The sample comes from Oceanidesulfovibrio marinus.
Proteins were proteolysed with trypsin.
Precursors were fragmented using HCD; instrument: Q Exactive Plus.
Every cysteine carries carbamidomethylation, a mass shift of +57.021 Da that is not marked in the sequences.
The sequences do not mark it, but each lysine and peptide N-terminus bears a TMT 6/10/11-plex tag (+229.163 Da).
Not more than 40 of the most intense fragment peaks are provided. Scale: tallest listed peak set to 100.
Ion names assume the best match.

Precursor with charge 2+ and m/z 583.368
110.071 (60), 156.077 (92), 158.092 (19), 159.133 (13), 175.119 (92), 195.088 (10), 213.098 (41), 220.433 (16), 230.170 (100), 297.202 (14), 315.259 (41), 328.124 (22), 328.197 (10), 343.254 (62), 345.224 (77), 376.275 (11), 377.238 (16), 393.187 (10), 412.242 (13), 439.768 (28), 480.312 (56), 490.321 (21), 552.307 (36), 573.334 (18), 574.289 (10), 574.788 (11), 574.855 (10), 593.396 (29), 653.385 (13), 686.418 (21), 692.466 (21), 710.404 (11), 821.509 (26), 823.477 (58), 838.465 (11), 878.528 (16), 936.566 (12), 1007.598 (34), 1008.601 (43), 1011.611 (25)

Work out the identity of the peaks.
- 175.12: y1 +R
- 345.22: y3 +GL
- 573.33: y5 +VE
- 686.42: y6 +I
- 823.48: y7 +H
- 412.24: y7²⁺
- 343.25: b1 +L
- 480.31: b2 +H
- 593.40: b3 +I
- 692.47: b4 +V
- 821.51: b5 +E
- 878.53: b6 +G
- 439.77: b6²⁺
- 158.09: y1-NH3
- 328.20: y3-NH3
- 315.26: a1
- 574.86: p-NH3²⁺
- 110.07: H immonium
- 230.17: whole tag

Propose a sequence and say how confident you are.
{"LHIVEGLR": "almost certain"}